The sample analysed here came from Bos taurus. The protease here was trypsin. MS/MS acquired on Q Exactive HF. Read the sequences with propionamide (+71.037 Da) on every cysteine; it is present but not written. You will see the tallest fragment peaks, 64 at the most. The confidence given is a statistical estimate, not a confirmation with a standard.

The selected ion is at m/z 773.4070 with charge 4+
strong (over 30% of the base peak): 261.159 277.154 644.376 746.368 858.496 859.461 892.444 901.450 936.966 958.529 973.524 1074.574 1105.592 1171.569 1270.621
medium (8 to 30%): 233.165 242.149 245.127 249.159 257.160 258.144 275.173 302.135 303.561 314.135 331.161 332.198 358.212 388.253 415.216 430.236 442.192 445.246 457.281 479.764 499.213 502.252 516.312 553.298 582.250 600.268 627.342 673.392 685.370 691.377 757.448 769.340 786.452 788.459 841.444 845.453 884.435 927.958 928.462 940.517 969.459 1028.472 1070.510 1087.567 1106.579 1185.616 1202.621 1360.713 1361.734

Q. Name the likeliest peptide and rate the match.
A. TAELSPFIVFIAPTDQGTQTDTLQQLQK
Confidence in the match: 0.99

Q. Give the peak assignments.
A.
ion	m/z
y2	275.17
y3	388.25
y4	516.31
y5	644.38
y6	757.45
y7	858.50
y8	973.52
y9	1074.57
y10	1202.62
y12	1360.71
y16 2+	901.45
y17 2+	936.97
b3	302.14
b4	415.22
b5	502.25
b7	746.37
b8	859.46
b9	958.53
b10	1105.59
y2-H2O	257.16
y2-NH3	258.14
y5-NH3	627.34
y10-NH3	1185.62
y16-H2O 2+	892.44
y17-H2O 2+	927.96
y17-NH3 2+	928.46
b8-H2O	841.44
b9-H2O	940.52
b10-H2O	1087.57
int. FI-CO	233.17
int. LQ	242.15
int. PF	245.13
int. FI	261.16
int. PTD	314.14
int. TQT	331.16
int. FIA	332.20
int. PFI	358.21
int. PTDQ	442.19
int. LSPF	445.25
int. PFIV	457.28
int. PTDQG	499.21

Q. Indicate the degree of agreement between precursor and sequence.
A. Since the calculated m/z is 773.4053, the error works out to +2.2 ppm.

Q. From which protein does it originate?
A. 55 kDa erythrocyte membrane protein (MPP1, Q17QN6), residues 390 to 417.

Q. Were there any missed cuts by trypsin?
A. Missed cleavages: none.

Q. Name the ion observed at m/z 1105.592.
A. The ion at m/z 1105.592 is b10, corresponding to the first 10 residues (TAELSPFIVF), charge 1+.